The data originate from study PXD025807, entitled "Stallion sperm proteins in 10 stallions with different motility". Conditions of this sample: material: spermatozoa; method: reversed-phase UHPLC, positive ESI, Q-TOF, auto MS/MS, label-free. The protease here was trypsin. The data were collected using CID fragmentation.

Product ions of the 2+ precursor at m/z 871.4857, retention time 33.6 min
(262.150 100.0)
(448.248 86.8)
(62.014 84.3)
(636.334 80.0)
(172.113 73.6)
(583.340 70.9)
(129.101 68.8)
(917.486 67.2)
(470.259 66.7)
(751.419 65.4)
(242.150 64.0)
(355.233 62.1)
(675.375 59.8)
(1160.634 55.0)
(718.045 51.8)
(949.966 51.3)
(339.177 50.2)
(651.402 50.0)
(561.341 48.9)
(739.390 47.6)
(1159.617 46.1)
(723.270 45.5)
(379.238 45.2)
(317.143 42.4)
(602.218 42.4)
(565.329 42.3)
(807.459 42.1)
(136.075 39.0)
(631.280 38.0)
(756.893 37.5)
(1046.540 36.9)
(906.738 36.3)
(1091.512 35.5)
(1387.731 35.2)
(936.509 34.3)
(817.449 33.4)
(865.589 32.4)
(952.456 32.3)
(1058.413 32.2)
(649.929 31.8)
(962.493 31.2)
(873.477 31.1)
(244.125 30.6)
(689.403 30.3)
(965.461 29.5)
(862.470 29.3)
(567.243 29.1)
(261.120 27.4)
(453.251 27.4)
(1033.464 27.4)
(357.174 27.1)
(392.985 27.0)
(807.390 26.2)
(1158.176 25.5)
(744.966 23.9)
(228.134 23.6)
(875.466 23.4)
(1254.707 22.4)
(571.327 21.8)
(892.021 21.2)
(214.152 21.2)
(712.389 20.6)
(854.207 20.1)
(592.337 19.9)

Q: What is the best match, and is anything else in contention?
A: LGALDILEEINLSVSR
Match confidence: 0.99

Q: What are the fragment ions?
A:
m/z 214.152: a3
m/z 242.150: b3
m/z 262.150: y2
m/z 355.233: b4
m/z 357.174: internal EIN
m/z 448.248: y4
m/z 470.259: b5
m/z 561.341: y5
m/z 565.329: b6-H2O
m/z 583.340: b6
m/z 675.375: y6
m/z 807.459: b8-H2O
m/z 862.470: precursor-H2O++
m/z 936.509: b9-H2O
m/z 1046.540: y9
m/z 1159.617: y10
m/z 1254.707: y11-H2O
m/z 1387.731: y12

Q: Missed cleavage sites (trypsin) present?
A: Count: 0.

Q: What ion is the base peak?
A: mz=262.150; ion=y2; description=the last 2 residues (SR), charge 1+

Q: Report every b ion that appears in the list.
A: b3, b4, b5 and b6.